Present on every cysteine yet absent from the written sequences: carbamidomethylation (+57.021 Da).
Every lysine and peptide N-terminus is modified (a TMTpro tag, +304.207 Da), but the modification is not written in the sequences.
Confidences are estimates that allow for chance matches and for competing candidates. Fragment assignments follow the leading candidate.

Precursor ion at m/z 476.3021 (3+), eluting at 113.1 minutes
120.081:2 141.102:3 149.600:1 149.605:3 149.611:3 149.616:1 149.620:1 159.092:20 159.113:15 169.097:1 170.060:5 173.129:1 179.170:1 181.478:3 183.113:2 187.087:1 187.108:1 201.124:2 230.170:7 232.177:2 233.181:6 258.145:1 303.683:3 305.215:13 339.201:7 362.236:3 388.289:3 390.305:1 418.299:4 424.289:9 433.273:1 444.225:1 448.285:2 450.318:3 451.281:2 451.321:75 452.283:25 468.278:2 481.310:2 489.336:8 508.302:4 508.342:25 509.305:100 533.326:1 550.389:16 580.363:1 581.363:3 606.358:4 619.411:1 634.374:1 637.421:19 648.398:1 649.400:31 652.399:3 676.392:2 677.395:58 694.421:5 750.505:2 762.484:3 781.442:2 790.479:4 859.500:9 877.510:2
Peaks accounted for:
451.321  y(1)+ +K
550.389  y(2)+ +V
637.421  y(3)+ +S
750.505  y(4)+ +L
452.283  b(1)+ +F
509.305  b(2)+ +G
606.358  b(3)+ +P
677.395  b(4)+ +A
790.479  b(5)+ +L
877.510  b(6)+ +S
619.411  y(3)-H2O+
859.500  b(6)-H2O+
424.289  a(1)+
481.310  a(2)+
649.400  a(4)+
762.484  a(5)+
141.102  int. PA-CO
159.113  int. SV-CO
169.097  int. PA
173.129  int. LS-CO
183.113  int. LS-H2O
187.108  int. SV
201.124  int. LS
339.201  int. GPAL
120.081  Imm-F
305.215  tag ion
Proposed sequence: FGPALSVK, high, 99%
Molecular formula: C55[13C]14H113N11[15N]4O16 | Precursor mass error: +0.3 ppm | Matched intensity: 75% | Bonds covered: 7 of 7 | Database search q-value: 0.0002 | Observed mass: 1425.884 Da | Residues whose order the peaks leave open: none

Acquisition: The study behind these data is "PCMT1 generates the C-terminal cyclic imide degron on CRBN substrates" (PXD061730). The study covers Homo sapiens and Mus musculus. Conditions of this sample: run type: fraction series; material: hippocampus; tmt channels: wild type and Crbn knockout mice (4 each); fraction: 10. Protease: trypsin. The mass spectrometer used was Orbitrap Eclipse, with HCD as the fragmentation method.